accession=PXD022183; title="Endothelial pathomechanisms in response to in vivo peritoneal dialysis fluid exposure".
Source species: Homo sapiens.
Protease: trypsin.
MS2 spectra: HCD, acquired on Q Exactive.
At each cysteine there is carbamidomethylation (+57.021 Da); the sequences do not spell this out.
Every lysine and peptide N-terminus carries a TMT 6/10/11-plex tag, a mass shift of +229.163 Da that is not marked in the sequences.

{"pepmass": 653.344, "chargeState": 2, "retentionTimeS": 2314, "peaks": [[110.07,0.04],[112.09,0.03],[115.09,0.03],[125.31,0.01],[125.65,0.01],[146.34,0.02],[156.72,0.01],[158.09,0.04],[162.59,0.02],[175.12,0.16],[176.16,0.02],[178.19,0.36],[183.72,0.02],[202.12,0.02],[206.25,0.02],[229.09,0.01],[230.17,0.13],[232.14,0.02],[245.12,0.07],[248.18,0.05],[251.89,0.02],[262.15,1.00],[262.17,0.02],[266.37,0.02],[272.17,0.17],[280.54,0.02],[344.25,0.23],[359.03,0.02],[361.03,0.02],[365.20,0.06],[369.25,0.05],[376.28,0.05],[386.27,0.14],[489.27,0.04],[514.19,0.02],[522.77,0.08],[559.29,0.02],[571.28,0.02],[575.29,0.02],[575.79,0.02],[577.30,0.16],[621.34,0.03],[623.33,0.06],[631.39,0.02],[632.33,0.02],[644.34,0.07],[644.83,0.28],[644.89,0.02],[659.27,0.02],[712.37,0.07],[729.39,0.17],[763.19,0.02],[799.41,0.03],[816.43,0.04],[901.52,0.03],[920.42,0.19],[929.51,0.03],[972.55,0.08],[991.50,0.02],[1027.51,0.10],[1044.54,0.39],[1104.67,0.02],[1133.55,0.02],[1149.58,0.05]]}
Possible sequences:
  RPMDSLDSR	high
Modified residues: only the fixed ones; Chemical formula: C50[13C]4H93N16[15N]O18S; Calculated monoisotopic mass: 1304.6710 Da; Intensity explained: 65%; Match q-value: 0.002; From protein: Signal transducer and activator of transcription 5A (STAT5A, P42229); Species: Homo sapiens
Assignments: 112.09 is imm(R-NH3) | 158.09 is y1-NH3 | 175.12 is y1 | 230.17 is cleaved tag | 245.12 is y2-NH3 | 262.15 is y2 | 365.20 is b4++ | 386.27 is b1 | 522.77 is b7++ | 559.29 is y5-H2O | 577.30 is y5 | 644.34 is parent-H2O++ | 644.83 is parent-NH3++ | 659.27 is internal PMDSLD | 712.37 is b4-NH3 | 729.39 is b4 | 799.41 is b5-NH3 | 816.43 is b5 | 901.52 is a6 | 920.42 is y8 | 929.51 is b6 | 1027.51 is b7-NH3 | 1044.54 is b7